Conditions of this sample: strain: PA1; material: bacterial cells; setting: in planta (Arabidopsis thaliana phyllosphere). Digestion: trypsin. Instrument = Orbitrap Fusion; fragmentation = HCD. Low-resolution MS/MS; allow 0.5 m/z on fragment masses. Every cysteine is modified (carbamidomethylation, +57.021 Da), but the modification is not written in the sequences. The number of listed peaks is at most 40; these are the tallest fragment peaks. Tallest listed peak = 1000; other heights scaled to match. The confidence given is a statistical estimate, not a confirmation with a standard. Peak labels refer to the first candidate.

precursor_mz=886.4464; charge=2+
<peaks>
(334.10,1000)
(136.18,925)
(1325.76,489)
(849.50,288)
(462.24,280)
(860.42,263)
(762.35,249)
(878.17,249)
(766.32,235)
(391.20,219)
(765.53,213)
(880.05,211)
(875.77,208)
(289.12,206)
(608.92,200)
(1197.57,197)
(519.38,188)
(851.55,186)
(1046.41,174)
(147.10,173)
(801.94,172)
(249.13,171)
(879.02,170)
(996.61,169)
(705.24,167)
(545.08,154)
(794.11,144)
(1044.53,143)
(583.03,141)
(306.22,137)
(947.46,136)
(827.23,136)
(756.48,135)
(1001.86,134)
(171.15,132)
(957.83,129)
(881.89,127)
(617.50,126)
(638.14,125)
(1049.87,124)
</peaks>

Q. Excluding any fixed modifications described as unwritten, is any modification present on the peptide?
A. The answer is no.

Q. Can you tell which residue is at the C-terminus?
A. K = lysine.

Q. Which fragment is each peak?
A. [(334.10, "b(3)"), (136.18, "imm. Y"), (1325.76, "y(12)"), (849.50, "y(7)"), (762.35, "y(6)"), (391.20, "y(3)"), (1197.57, "y(10)"), (519.38, "y(4)"), (147.10, "y(1)"), (996.61, "y(8)"), (705.24, "y(5)"), (306.22, "a(3)"), (171.15, "b(2)")]

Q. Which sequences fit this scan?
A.
  IGYIGASNFSGWQLMK (prob. 99%)

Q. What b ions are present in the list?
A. b2 and b3.

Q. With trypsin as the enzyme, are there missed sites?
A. There are none.